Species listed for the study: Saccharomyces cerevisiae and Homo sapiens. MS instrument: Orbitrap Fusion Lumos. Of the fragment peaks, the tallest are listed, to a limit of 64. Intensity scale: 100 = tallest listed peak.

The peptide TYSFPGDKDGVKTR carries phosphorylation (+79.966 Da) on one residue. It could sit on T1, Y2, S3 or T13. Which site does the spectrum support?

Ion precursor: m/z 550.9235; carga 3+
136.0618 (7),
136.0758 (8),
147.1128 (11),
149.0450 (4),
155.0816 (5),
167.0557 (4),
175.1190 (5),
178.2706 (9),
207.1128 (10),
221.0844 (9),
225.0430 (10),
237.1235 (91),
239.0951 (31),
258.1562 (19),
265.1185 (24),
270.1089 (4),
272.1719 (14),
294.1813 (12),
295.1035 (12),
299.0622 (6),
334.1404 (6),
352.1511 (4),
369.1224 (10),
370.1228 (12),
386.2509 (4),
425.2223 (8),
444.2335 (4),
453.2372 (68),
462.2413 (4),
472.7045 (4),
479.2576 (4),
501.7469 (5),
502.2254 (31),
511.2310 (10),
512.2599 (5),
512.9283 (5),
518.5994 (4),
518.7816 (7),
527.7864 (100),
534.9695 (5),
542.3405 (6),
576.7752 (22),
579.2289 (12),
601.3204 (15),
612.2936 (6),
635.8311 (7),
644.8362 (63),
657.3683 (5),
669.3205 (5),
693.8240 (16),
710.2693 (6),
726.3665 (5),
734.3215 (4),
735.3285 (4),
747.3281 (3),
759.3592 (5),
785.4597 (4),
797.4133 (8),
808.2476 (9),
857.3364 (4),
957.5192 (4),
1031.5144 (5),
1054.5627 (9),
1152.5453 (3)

The peptide is TYSFPGDKDGVKT[Phospho]R, with the modification on T13. The signal assigned to b3 at 352.1511, y10++ at 576.7752 and y10 at 1152.5453 is compatible with T13 and not with S3. For b2 at 265.1185, y10++ at 576.7752 and y12++ at 693.8240, T13 gives a match and placement on Y2 gives none. The site that agrees with b2 at 265.1185, y10++ at 576.7752 and y12++ at 693.8240 is T13 and not T1.

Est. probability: 0.99
Marked peaks:
- imm(Y), 136.0758
- PG internal, 155.0816
- y1, 175.1190
- a2, 237.1235
- y2-H3PO4, 258.1562
- b2, 265.1185
- PGD internal, 270.1089
- b3-H2O, 334.1404
- b3, 352.1511
- y3-H3PO4, 386.2509
- y9-H3PO4++, 479.2576
- y10-H3PO4++, 527.7864
- y5-H3PO4, 542.3405
- y10++, 576.7752
- y11-H3PO4++, 601.3204
- y12-H3PO4++, 644.8362
- y6-H3PO4, 657.3683
- y12++, 693.8240
- y13-H3PO4++, 726.3665
- y7-H3PO4, 785.4597
- y9-H3PO4, 957.5192
- y10-H3PO4, 1054.5627
- y10, 1152.5453